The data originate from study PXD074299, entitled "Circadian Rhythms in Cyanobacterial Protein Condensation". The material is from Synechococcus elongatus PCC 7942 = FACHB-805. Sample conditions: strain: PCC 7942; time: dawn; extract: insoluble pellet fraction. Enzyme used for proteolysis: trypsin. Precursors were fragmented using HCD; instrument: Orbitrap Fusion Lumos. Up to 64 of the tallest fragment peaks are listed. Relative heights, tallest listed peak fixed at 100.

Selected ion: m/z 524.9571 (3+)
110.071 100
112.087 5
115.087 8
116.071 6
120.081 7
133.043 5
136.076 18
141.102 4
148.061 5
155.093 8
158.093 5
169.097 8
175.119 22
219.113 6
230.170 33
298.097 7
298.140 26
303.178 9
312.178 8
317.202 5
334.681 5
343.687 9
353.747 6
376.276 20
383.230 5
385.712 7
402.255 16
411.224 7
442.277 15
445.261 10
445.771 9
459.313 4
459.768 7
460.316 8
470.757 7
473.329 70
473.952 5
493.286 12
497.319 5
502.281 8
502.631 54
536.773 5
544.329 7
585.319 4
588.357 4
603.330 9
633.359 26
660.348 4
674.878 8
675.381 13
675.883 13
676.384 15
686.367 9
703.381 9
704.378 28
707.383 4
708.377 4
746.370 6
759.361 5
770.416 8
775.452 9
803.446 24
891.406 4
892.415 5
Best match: (tmt)-SGQTTVHC(cam)PK(tmt)
Estimated probability: 99%
Could also be: none
Mods: a TMT 6/10/11-plex tag on the N-terminus, carbamidomethylation on C8 and a TMT 6/10/11-plex tag on K10
Elemental formula: C61[13C]8H115N17[15N]2O20S
Calculated mass: 1571.8496 Da
Intensity explained: 49%
Bonds covered: 8 of 9
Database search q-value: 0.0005
From protein: Ornithine carbamoyltransferase (argF, Q935Y4)
Neutral mass: 1571.849 Da
Matched peaks: 110.07 is imm. H; 133.04 is imm. C(cam); 230.17 is intact tag; 298.10 is HC(cam) internal; 317.20 is b1; 376.28 is y1; 385.71 is y4(2+); 470.76 is b7(2+); 473.33 is y2; 502.28 is b3; 585.32 is b4-H2O; 603.33 is b4; 633.36 is y3; 676.38 is a5; 686.37 is b5-H2O; 704.38 is b5; 770.42 is y4; 775.45 is a6; 803.45 is b6